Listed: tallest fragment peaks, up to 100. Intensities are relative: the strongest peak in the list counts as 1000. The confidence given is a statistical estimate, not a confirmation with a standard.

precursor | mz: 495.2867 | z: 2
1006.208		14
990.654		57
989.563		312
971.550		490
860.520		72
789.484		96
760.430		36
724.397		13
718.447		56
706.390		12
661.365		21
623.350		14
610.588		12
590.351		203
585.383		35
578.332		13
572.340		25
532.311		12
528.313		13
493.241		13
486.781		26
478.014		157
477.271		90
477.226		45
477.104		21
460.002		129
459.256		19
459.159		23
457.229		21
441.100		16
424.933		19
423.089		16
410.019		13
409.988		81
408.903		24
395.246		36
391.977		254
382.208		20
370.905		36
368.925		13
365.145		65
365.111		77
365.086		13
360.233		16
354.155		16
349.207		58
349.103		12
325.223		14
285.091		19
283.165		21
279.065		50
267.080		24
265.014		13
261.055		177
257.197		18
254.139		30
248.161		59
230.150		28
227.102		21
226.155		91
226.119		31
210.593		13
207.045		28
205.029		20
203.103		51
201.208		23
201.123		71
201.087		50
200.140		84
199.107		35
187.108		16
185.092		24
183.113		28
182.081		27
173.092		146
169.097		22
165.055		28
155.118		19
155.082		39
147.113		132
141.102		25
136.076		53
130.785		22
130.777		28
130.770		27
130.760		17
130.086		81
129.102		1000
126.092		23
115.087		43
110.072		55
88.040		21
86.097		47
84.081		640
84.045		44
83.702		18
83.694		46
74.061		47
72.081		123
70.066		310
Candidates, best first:
- EAAKLQTTK	99%
Mods: none | Formula: C42H76N12O15 | Monoisotopic mass: 988.5553 Da | Error: +3.6 ppm | Share of listed intensity explained: 47% | Bond coverage: 8 of 8 | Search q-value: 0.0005 | Protein match: RNA-binding protein 28 (RBM28, Q9NW13) | Location: 422-430 | Precursor neutral mass: 988.559 Da | Order not shown by the fragments: none
Labelled peaks: 147.113 = y1 +K, 248.161 = y2 +T, 349.207 = y3 +T, 477.271 = y4 +Q, 590.351 = y5 +L, 718.447 = y6 +K, 789.484 = y7 +A, 395.246 = y7^2, 860.520 = y8 +A, 201.087 = b2 +EA, 129.102 = y1-18, 130.086 = y1-17, 230.150 = y2-18, 459.256 = y4-18, 572.340 = y5-18, 382.208 = b4-18, 623.350 = b6-18, 724.397 = b7-18, 173.092 = a2, 989.563 = precursor, 74.061 = imm. T, 84.045 = imm. E-18, 84.081 = imm. K-17, 86.097 = imm. L/I

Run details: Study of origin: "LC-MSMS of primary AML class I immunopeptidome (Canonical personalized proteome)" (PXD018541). The sample was obtained from Homo sapiens. Sample preparation did not include digestion with a protease. Instrument | Q Exactive HF.